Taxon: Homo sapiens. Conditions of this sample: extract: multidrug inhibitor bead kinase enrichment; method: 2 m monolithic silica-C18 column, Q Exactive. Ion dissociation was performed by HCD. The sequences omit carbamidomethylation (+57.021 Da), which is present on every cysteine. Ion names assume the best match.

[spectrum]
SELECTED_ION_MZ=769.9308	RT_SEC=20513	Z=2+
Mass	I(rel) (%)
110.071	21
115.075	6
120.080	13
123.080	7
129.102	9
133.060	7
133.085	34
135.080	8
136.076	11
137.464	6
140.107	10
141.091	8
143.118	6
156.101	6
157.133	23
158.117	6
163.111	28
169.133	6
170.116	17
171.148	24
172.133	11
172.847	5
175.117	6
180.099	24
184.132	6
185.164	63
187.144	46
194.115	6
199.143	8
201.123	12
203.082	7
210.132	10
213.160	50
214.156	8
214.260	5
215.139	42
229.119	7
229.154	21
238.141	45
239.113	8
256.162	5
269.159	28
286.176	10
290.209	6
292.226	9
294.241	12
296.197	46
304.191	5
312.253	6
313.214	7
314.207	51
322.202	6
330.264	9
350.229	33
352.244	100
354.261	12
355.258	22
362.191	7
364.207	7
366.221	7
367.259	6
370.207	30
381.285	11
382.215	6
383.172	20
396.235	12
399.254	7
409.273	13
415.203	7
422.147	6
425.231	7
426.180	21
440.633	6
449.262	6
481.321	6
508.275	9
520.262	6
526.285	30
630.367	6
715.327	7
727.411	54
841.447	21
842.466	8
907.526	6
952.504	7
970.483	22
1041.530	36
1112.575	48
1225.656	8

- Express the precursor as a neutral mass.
  It is 1537.847 Da, since (m/z − 1.00728) × 2 gives that value.

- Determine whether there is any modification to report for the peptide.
  No modifications to list.

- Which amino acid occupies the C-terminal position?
  That is leucine or isoleucine (L/I).

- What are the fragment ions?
  269.159 y2 +HL; 370.207 y3 +T; 630.367 y5 +FL; 727.411 y6 +P; 841.447 y7 +N; 970.483 y8 +E; 1041.530 y9 +A; 1112.575 y10 +A; 1225.656 y11 +L; 213.160 b2 +VL; 314.207 b3 +T; 952.504 y8-H2O; 296.197 b3-H2O; 409.273 b4-H2O; 185.164 a2; 286.176 int(TLA); 110.071 Imm-H; 120.080 Imm-F

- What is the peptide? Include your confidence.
  VLTLAAENPFLTHL (confidence 99%)

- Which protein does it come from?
  Protein kinase C delta type (PRKCD, Q05655), residues 400 to 413.

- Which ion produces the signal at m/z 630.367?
  Ion y5 is the peak at m/z 630.367: the last 5 residues (FLTHL), charge 1+.

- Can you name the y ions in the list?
  y2, y3, y5, y6, y7, y8, y9, y10 and y11.

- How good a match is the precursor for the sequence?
  Expected m/z 769.9325; deviation -2.2 ppm.